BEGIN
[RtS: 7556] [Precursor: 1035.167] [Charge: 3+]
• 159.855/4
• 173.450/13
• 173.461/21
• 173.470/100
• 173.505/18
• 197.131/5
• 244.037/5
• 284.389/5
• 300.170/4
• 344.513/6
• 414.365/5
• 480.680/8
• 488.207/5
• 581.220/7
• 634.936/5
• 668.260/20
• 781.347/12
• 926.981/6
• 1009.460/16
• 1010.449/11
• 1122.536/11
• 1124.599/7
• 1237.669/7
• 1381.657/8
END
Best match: DAAPVLEGLKEEEITQEEIDLLSDAC(+58.01)SK
Confidence: 60%
Neutral mass: 3102.479 Da
Marked peaks:
- 581.220: y5
- 668.260: y6
- 781.347: y7
- 926.981: b17^2
- 1009.460: y9
- 1122.536: y10

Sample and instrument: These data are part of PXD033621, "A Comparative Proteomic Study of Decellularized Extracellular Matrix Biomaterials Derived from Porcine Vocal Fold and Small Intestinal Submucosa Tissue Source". Source species: Sus scrofa. Sample conditions: material: vocal fold; treatment: native (not decellularized). Proteolysis was carried out with trypsin. What were the spectra measured on? Orbitrap Fusion.